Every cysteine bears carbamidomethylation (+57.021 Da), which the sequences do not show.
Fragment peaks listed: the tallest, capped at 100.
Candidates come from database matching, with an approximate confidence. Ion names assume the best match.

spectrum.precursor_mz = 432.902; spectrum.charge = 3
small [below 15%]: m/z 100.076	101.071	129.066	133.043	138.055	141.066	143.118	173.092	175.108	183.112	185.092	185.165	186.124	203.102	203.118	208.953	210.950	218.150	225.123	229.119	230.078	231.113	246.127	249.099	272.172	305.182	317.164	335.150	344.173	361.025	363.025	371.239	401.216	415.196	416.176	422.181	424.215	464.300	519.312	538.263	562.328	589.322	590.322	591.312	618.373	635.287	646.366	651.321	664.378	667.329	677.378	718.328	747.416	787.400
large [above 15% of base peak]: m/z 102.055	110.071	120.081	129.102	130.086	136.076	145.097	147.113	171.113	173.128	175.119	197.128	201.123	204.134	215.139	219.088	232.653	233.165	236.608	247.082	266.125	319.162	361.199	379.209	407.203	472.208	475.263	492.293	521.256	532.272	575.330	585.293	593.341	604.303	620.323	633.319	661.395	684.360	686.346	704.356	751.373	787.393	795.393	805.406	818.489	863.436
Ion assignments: 147.113 = y1 +K, 204.134 = y2 +G, 319.162 = y3 +D, 532.272 = y5 +VN, 633.319 = y6 +T, 317.164 = y6++, 704.356 = y7 +A, 805.406 = y8 +T, 266.125 = b2 +HQ, 379.209 = b3 +L, 492.293 = b4 +I, 593.341 = b5 +T, 664.378 = b6 +A, 129.102 = y1-H2O, 130.086 = y1-NH3, 186.124 = y2-H2O, 415.196 = y4-H2O, 416.176 = y4-NH3, 686.346 = y7-H2O, 787.393 = y8-H2O, 249.099 = b2-NH3, 361.199 = b3-H2O, 475.263 = b4-NH3, 575.330 = b5-H2O, 646.366 = b6-H2O, 747.416 = b7-H2O, 464.300 = a4, 145.097 = int(TA-CO), 173.092 = int(TA), 173.128 = int(TV-CO), 183.112 = int(TV-H2O), 197.128 = int(IT-H2O), 201.123 = int(TV), 215.139 = int(IT), 230.078 = int(ND), 101.071 = imm. Q, 110.071 = imm. H
Potential peptides:
#1 HQLITATVNDGK, 99%
Modified residues: none
Monoisotopic mass: 1295.6834 Da
Matched intensity: 52%
Stretches of unproven order: H1-Q2, V8-N9

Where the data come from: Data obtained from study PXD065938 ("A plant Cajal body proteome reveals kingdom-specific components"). Organism(s): Nicotiana benthamiana. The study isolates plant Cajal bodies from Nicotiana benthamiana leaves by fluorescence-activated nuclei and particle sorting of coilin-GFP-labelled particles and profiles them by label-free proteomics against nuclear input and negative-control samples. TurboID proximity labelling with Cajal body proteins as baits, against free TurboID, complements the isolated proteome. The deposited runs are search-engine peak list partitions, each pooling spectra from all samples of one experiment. Sample conditions: material: leaf nuclear fractions and isolated Cajal bodies; extract: fluorescence-activated sorted nuclei and particles, crosslink reversed; method: label-free, Orbitrap Exploris 480, top20 HCD; pooled peak list. Proteolytic enzyme: trypsin. Peaks come from MaxQuant's processed lists, in which most multiply charged fragments are given as 1+.